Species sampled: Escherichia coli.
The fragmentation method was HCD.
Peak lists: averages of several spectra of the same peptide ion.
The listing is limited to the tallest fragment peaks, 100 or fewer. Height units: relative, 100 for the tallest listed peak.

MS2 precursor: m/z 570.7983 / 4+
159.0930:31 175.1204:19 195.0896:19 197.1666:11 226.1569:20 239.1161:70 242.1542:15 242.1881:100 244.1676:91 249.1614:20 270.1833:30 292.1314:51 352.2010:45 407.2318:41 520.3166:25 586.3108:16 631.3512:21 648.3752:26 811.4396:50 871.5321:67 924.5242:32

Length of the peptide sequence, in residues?
18 residues in total.

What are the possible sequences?
THLPHWWQNGVIYQIYPK, high, 99%

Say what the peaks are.
Imm-W = 159.09, y2-H2O = 226.16, b2 = 239.12, internal QI = 242.15, y2 = 244.17, internal GVI = 270.18, internal YQ = 292.13, b3 = 352.20, y3 = 407.23, y4 = 520.32, b5 = 586.31, y5-NH3 = 631.35, y5 = 648.38, y6 = 811.44, y7 = 924.52

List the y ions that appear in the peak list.
y2, y3, y4, y5, y6 and y7.

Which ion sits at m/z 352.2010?
m/z 352.2010 is identified as b3, representing the first 3 residues (THL), charge 1+.